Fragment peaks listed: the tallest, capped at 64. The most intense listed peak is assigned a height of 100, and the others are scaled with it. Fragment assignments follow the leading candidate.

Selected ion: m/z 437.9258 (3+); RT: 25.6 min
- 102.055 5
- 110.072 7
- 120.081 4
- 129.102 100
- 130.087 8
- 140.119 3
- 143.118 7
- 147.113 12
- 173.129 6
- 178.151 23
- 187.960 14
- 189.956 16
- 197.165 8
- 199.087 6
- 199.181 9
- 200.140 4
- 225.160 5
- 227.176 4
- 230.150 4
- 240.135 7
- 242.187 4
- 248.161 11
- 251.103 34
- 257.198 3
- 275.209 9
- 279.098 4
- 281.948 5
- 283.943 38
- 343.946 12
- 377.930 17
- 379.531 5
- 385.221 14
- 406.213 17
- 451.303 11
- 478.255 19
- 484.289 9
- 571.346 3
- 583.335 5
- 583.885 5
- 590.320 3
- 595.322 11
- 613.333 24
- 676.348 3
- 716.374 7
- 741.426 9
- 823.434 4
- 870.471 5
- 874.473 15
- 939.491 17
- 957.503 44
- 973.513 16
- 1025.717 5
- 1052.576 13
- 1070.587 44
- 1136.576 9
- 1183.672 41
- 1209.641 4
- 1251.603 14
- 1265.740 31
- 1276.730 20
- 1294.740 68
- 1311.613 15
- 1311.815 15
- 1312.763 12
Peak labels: 147.11 = y1, 248.16 = y2, 385.22 = y3, 484.29 = y4, 613.33 = y5, 741.43 = y6, 870.47 = y7, 957.50 = y8, 1070.59 = y9, 1183.67 = y10, 242.19 = b2, 571.35 = b5, 583.34 = b10^2, 129.10 = y1-H2O, 130.09 = y1-NH3, 230.15 = y2-H2O, 595.32 = y5-H2O, 939.49 = y8-H2O, 1052.58 = y9-H2O, 225.16 = b2-NH3, 102.06 = imm. E, 110.07 = imm. H
Ranked matches:
1. KLLSEKEVHTK [0.99]
Modifications: none | Chemical formula: C58H102N16O18 | Calculated mass: 1310.7558 Da | Precursor error: -0.2 ppm | Intensity explained: 43% | Cleavages seen: 10 of 10 | From protein: Nucleoprotein TPR (TPR, P12270) | Protein positions: 1356-1366 | Protein's organism: Homo sapiens

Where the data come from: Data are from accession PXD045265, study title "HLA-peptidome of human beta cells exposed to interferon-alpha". This sample is of Homo sapiens origin. Sample details: strain: ECN90 beta-cell line; material: pancreatic beta cells; treatment: interferon-alpha; fraction: even HPLC fractions pool. The experiment did not involve protease digestion of the sample. Measured on Q Exactive HF.